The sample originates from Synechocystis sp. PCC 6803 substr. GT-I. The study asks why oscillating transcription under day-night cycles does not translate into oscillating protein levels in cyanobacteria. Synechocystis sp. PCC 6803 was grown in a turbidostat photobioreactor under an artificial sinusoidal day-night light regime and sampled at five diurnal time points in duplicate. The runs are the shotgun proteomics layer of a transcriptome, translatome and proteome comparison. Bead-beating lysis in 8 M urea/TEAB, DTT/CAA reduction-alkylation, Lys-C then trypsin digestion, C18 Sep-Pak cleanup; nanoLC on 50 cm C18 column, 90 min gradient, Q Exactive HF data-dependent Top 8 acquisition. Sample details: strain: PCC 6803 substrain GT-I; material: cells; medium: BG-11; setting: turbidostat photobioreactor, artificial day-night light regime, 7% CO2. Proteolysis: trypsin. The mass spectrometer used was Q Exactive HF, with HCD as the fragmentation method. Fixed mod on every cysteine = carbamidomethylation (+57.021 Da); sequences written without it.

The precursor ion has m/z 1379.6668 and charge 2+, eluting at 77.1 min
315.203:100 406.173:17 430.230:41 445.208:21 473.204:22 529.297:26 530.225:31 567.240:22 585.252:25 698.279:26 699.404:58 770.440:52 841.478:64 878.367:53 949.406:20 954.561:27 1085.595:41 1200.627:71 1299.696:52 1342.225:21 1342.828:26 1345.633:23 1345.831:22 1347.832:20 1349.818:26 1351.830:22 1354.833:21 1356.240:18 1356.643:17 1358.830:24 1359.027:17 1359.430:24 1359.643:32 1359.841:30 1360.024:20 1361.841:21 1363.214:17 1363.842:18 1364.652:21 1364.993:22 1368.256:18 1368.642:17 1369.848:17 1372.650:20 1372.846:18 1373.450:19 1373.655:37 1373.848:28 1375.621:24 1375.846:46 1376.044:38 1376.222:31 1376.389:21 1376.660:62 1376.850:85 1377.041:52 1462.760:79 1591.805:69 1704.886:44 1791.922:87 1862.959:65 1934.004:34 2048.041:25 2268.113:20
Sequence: EFN[+0.9840]VGYNAASLEYVDMLAAGIVDPAK
Probability: 0.95
Other possibilities: n/a
Mods: deamidation on N3
Precursor error: -0.6 ppm
Share of listed intensity explained: 50%
Bond coverage: 18 of 25
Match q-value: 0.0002
Organism: Synechocystis sp.
Fragment annotation: y3 (315.203); GYNA internal (406.173); y4 (430.230); b4-H2O (473.204); y5 (529.297); b5-H2O (530.225); y7 (699.404); y8 (770.440); y9 (841.478); b8-H2O (878.367); b9-H2O (949.406); y10 (954.561); y11 (1085.595); y12 (1200.627); y13 (1299.696); y14 (1462.760); y15 (1591.805); y16 (1704.886); y17 (1791.922); y18 (1862.959); y19 (1934.004); y20 (2048.041); y22 (2268.113)